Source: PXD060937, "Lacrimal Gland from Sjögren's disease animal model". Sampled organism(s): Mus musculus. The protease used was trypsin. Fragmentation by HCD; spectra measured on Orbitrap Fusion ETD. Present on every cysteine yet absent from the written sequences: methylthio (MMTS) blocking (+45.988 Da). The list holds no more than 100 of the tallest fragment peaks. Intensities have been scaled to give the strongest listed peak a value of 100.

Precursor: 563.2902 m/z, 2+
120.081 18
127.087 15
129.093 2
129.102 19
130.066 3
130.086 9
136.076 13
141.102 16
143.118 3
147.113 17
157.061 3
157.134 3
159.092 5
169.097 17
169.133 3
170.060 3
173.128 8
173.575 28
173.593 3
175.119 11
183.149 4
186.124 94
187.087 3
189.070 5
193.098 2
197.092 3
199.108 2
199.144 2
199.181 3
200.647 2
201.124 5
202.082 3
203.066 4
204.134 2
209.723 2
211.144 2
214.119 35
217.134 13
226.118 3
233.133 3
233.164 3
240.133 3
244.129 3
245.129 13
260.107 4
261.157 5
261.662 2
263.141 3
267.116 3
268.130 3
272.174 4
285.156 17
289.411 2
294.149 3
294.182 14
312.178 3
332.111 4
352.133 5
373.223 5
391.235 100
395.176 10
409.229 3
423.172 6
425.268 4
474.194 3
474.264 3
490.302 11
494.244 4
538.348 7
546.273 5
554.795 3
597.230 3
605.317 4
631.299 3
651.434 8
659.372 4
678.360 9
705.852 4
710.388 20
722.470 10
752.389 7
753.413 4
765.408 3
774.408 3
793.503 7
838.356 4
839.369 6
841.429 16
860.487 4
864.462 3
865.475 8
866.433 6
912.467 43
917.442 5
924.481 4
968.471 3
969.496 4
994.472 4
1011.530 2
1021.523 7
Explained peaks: 120.081 (immonium F), 129.102 (y1-H2O), 130.086 (y1-NH3), 136.076 (immonium Y), 147.113 (y1), 186.124 (a2), 189.070 (int(MG)), 197.092 (b2-NH3), 214.119 (b2), 217.134 (int(PF-CO)), 245.129 (int(PF)), 260.107 (int(AMG)), 263.141 (int(YV)), 268.130 (b3-NH3), 285.156 (b3), 294.182 (y2), 352.133 (int(MGY)), 373.223 (y3-H2O), 391.235 (y3), 423.172 (int(AMGY)), 490.302 (y4), 710.388 (y6), 841.429 (y7), 912.467 (y8), 1011.530 (y9)
Proposed peptide: NVAMGYVPFK
Match confidence: 0.99
Alternative assignments: none found
Mods: none; Monoisotopic mass: 1124.5689 Da; Intensity explained: 57%; Bond coverage: 8 of 9; Protein: Aminomethyltransferase, mitochondrial (Amt, Q8CFA2); Location: 359-368; Neutral mass: 1124.566 Da